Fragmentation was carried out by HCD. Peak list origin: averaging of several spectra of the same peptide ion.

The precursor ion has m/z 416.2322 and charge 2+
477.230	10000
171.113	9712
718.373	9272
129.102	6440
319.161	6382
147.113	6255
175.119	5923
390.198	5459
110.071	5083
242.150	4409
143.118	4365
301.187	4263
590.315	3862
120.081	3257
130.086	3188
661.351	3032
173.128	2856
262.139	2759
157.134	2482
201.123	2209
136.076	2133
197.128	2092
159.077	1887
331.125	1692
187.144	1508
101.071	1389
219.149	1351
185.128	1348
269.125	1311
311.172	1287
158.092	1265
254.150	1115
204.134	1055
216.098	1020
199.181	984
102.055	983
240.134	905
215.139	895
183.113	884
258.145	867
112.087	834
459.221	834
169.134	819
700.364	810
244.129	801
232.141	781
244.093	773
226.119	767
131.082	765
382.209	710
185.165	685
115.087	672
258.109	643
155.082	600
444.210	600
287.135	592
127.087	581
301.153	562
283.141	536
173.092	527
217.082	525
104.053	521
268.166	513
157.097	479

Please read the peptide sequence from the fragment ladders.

Precursor m/z = 416.2322, charge = 2+, neutral mass = 830.450 Da.

y-ion series, C-terminus onward, starting at 19.018 (water plus a proton):
y1 147.113: +128.095 = K
y2 262.139: +115.026 = D
y3 319.161: +57.022 = G
y4 390.198: +71.037 = A
y5 477.230: +87.032 = S
y6 590.315: +113.085 = L/I
y7 661.351: +71.036 = A
y8 718.373: +57.022 = G
Step from the final y ion to the whole peptide (MH+): 113.08 = L/I

The b-ion series, read from the N-terminus, with a start of 1.007 (one proton):
b2 171.113: +170.106 = a mass that would fit A + V, or G + L/I
b3 242.150: +71.037 = A

Peptide: LGALSAGDK | calculated mass: 830.450 Da. These steps cannot tell L from I.

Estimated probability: 99%
Ions assigned:
129.102 → y1-H2O
130.086 → y1-NH3
131.082 → internal-SA-CO
143.118 → a2
147.113 → y1
157.134 → internal-AL-CO
159.077 → internal-SA
171.113 → b2
173.128 → internal-LS-CO
183.113 → internal-LS-H2O
185.128 → internal-AL
201.123 → internal-LS
216.098 → internal-SAG
242.150 → b3
244.093 → internal-AGD
244.129 → y2-H2O
262.139 → y2
301.153 → y3-H2O
319.161 → y3
331.125 → internal-SAGD
390.198 → y4
459.221 → y5-H2O
477.230 → y5
590.315 → y6
661.351 → y7
700.364 → y8-H2O
718.373 → y8